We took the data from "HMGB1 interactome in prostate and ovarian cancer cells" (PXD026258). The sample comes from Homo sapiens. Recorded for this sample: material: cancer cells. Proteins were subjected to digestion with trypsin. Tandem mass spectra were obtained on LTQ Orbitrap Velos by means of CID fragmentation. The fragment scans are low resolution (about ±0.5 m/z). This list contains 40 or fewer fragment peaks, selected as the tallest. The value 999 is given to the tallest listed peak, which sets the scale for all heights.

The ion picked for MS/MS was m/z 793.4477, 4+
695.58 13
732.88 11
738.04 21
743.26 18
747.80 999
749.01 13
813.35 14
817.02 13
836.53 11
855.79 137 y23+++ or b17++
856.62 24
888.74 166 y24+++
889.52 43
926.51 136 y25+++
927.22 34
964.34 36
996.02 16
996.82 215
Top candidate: ALPLIVGAQLIHADKLGEKVEDSTMPIRR
Reliability: probable
Chemical formula: C140H240N40O41S
Calculated monoisotopic mass: 3169.7645 Da
Precursor mass error: -0.9 ppm
Matched intensity: 23%
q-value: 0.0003
From protein: Heterochromatin protein 1-binding protein 3 (HP1BP3, Q5SSJ5)
Position in protein: 15-43
Taxon: Homo sapiens
Measured neutral mass: 3169.762 Da
Residues whose order the peaks leave open: A1-L4, V6-R29